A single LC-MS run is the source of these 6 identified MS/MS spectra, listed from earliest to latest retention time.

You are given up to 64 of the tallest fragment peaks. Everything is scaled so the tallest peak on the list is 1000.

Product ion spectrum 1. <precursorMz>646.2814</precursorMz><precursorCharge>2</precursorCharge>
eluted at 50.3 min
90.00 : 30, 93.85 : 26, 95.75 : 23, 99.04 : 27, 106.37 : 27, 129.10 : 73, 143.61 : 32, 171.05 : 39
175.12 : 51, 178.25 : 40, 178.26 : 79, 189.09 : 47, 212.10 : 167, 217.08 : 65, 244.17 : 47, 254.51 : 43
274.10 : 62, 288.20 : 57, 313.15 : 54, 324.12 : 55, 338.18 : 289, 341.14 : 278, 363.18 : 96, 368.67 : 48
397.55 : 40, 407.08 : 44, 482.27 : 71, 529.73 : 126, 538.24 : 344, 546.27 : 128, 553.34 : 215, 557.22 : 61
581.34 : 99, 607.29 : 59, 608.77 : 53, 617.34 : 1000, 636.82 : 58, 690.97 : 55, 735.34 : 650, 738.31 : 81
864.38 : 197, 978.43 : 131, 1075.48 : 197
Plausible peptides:
- TDPNEPANDYR (almost certain)
Cleavages seen: 6 of 10
Fragment annotation: {"175.12": "y1", "189.09": "a2", "212.10": "int. PN", "217.08": "b2", "338.18": "y2", "341.14": "int. PNE", "529.73": "y9-NH3(2+)", "538.24": "y9(2+)", "557.22": "b5", "735.34": "y6", "864.38": "y7", "978.43": "y8", "1075.48": "y9"}

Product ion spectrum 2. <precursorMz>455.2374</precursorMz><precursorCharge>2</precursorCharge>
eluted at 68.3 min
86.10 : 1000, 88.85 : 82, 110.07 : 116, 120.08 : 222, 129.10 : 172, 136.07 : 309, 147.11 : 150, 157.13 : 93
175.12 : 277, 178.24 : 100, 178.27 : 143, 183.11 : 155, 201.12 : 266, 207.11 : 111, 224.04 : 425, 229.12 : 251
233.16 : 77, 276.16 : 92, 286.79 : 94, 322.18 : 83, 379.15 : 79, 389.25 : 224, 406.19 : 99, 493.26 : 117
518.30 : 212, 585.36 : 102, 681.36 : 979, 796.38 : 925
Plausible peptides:
- IDYELTR (almost certain)
Cleavages seen: 6 of 6
Fragment annotation: {"86.10": "Imm-L/I", "136.07": "Imm-Y", "175.12": "y1", "201.12": "a2", "229.12": "b2", "276.16": "y2", "389.25": "y3", "406.19": "int. YEL", "518.30": "y4", "681.36": "y5", "796.38": "y6"}

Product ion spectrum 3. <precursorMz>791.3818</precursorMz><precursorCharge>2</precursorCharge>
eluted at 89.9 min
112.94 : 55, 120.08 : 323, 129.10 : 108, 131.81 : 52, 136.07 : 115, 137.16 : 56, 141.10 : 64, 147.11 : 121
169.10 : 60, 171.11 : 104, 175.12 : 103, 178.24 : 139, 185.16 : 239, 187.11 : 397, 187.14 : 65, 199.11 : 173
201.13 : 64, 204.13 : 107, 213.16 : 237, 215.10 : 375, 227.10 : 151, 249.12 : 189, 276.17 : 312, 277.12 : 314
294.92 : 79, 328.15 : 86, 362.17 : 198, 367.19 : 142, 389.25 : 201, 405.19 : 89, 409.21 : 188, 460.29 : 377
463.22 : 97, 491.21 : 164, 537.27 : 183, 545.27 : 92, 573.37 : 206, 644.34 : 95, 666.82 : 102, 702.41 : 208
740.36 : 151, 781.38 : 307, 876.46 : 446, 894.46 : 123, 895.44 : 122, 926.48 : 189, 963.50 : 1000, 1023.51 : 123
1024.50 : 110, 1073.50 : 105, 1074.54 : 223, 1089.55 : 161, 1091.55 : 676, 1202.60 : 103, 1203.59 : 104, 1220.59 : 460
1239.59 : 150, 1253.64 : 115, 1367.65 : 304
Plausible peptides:
- DVFEQSC[+71.0371]ELALTR (highly likely)
Fragment annotation: {"120.08": "Imm-F", "175.12": "y1", "187.11": "a2", "215.10": "b2", "249.12": "int. FE-CO", "276.17": "y2", "277.12": "int. FE", "362.17": "b3", "389.25": "y3", "460.29": "y4", "463.22": "a4", "491.21": "b4", "537.27": "y9-H2O(2+)", "573.37": "y5", "702.41": "y6", "876.46": "y7", "963.50": "y8", "1074.54": "y9-NH3", "1091.55": "y9", "1202.60": "y10-H2O", "1203.59": "y10-H2O M+1", "1220.59": "y10", "1367.65": "y11"}

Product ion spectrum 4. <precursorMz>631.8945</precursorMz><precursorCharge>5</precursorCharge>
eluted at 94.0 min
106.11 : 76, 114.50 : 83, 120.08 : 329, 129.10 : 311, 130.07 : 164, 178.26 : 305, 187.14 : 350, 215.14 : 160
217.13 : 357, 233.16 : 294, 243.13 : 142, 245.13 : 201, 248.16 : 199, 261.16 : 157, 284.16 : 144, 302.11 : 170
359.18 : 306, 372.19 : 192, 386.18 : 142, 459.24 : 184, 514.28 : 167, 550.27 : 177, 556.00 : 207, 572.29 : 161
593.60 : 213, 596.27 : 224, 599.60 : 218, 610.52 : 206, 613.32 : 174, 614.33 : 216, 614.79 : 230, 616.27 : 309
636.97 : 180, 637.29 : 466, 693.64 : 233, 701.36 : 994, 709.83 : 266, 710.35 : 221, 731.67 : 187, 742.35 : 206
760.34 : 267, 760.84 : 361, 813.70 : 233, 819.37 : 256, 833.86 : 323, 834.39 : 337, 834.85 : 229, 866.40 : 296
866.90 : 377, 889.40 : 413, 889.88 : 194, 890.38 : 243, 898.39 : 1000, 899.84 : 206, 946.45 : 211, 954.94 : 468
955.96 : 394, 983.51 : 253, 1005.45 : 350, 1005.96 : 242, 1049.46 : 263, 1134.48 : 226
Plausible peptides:
- LKDWSAPFNSTIEM(ox)TFHESQEFHETK (highly likely)
Cleavages seen: 7 of 25
Fragment annotation: {"120.08": "Imm-F", "129.10": "y1-H2O", "386.18": "int. TFH", "701.36": "b6", "709.83": "y11(2+)", "760.34": "y12(2+)", "760.84": "y12(2+) M+1", "833.86": "y13(2+)", "889.88": "y14-NH3(2+)", "890.38": "y14-NH3(2+) M+1", "898.39": "y14(2+)", "954.94": "y15(2+)", "1005.45": "y8"}

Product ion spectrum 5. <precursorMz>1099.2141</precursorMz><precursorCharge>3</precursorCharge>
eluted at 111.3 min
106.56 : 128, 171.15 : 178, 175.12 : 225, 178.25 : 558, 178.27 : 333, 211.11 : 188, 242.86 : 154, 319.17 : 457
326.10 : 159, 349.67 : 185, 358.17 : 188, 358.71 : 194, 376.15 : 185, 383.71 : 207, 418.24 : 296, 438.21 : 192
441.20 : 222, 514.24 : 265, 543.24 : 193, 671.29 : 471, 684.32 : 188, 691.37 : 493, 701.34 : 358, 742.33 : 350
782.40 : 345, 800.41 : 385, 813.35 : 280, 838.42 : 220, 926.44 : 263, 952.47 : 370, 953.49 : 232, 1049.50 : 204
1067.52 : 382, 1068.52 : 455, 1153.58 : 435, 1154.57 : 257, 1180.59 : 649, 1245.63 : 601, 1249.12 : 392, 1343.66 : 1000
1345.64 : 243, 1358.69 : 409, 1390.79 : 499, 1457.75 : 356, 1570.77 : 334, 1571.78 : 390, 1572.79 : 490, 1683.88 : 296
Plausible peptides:
- TLESGNVVPGGGC[+71.0371]VEAALNIYLDNFATTVGSR (highly likely)
Fragment annotation: {"175.12": "y1", "319.17": "y3", "358.17": "int. SGNV", "418.24": "y4", "684.32": "b7-NH3", "691.37": "y7", "701.34": "b7", "782.40": "b8-H2O", "800.41": "b8", "952.47": "y9", "1049.50": "y10-H2O", "1067.52": "y10", "1068.52": "b12", "1180.59": "y11", "1343.66": "y12", "1570.77": "y14", "1571.78": "y14 M+1", "1683.88": "y15"}

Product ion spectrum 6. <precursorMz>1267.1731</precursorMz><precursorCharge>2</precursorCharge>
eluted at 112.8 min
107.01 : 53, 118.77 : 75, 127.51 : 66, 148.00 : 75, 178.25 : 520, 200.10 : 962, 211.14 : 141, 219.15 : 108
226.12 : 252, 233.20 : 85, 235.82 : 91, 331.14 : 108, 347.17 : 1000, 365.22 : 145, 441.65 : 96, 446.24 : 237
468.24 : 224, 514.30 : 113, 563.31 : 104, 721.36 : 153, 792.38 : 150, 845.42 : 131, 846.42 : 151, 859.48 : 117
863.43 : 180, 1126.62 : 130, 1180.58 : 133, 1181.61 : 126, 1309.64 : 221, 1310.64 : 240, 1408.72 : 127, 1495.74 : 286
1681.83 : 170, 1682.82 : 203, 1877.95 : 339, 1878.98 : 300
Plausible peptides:
- AQFVPLPVSVSVEFAVAATDC[+71.0371]IAK (highly likely)
Fragment annotation: {"200.10": "b2", "211.14": "int. PL", "347.17": "b3", "446.24": "b4", "721.36": "y6", "792.38": "y7", "845.42": "y8-H2O", "846.42": "y8-NH3", "863.43": "y8", "1180.58": "y11", "1309.64": "y12", "1310.64": "y12 M+1", "1408.72": "y13", "1495.74": "y14", "1681.83": "y16", "1682.82": "y16 M+1", "1877.95": "y18"}

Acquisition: Sample conditions: organism: Saccharomyces cerevisiae. The sample was digested using trypsin. The fragmentation method was HCD.